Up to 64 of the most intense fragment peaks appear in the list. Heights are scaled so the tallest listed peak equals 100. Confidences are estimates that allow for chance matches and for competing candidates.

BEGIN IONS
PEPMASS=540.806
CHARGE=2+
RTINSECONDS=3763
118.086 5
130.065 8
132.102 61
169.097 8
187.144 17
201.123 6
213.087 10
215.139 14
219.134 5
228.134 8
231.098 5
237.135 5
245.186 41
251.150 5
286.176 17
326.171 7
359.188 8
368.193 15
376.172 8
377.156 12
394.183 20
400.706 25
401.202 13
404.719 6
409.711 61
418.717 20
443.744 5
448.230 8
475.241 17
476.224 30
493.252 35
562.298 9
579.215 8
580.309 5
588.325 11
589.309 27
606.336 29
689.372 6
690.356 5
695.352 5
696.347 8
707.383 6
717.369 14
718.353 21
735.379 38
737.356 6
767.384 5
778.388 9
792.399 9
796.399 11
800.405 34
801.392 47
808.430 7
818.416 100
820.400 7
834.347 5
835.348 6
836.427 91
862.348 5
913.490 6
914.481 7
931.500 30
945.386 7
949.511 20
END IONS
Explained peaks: 132.102 [y1+], 245.186 [y2+], 394.183 [b3+], 493.252 [b4+], 606.336 [b5+], 735.379 [b6+], 368.193 [b6++], 836.427 [b7+], 418.717 [b7++], 949.511 [b8+], 376.172 [b3-H2O+], 377.156 [b3-NH3+], 475.241 [b4-H2O+], 476.224 [b4-NH3+], 588.325 [b5-H2O+], 589.309 [b5-NH3+], 717.369 [b6-H2O+], 718.353 [b6-NH3+], 359.188 [b6-H2O++], 818.416 [b7-H2O+], 409.711 [b7-H2O++], 931.500 [b8-H2O+], 707.383 [a6+], 808.430 [a7+], 187.144 [internal TL-CO], 213.087 [internal ET-H2O], 215.139 [internal TL], 231.098 [internal ET], 237.135 [internal HV]
Peptide: QQHVIETLI
Confidence: 99%
Bond coverage: 6 of 8 | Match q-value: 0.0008 | Species: Homo sapiens | Observed mass: 1079.597 Da | Order taken from the database: Q1-H3

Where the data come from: Source species: Homo sapiens. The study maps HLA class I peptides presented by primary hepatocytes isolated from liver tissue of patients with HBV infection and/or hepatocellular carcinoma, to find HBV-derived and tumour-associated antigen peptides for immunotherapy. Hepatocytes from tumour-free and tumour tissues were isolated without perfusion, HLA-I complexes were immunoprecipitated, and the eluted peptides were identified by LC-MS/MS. The sample: extract: HLA-I bound peptides (immunoprecipitation). Protease: none. Spectra from Orbitrap Fusion Lumos, fragmentation method HCD.